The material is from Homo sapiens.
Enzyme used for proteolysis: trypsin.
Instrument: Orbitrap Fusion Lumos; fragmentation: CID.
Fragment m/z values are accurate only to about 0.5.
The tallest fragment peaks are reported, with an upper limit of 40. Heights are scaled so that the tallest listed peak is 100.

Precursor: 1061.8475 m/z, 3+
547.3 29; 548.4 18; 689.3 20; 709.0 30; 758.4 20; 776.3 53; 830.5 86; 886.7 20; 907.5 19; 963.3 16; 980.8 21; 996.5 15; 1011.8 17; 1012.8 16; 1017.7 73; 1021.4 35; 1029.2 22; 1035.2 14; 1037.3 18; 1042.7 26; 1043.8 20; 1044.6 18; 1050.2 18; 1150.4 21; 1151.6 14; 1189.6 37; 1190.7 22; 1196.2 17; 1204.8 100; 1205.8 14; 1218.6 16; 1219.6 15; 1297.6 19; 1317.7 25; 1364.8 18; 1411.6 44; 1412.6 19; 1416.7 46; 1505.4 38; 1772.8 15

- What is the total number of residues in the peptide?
  It has 25 residues.

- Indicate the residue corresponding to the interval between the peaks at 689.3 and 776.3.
  The residue mass of serine (S) is 87.0, which matches the gap of 87.0.

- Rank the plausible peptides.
    (tmtpro)-IEPGDM(ox)LLQVNEINFENMSNDDAVR, confident

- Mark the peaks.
  1204.8 = b18²⁺ | 830.5 = b12²⁺ | 1017.7 = b15²⁺ | 776.3 = y7 | 1416.7 = b10 | 1411.6 = y12 | 1505.4 = b24²⁺ | 1189.6 = b8 | 1021.4 = y9 | 709.0 = b10²⁺ | 547.3 = b2 | 1317.7 = b9 | 1190.7 = b8+i | 1150.4 = y10 | 689.3 = y6 | 907.5 = y8 | 1412.6 = y12+i | 1297.6 = y11 | 963.3 = b6 | 1772.8 = b13 | 1151.6 = y10+i

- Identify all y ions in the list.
  y6, y7, y8, y9, y10, y11 and y12.

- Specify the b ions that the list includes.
  b2, b6, b8, b9, b10, b12, b13, b15, b18 and b24.

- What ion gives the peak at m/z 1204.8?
  The ion at m/z 1204.8 is b18²⁺, corresponding to the first 18 residues (IEPGDMLLQVNEINFENM), charge 2+.

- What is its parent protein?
  Segment polarity protein dishevelled homolog DVL-3 (DVL3, Q92997), residues 293 to 317.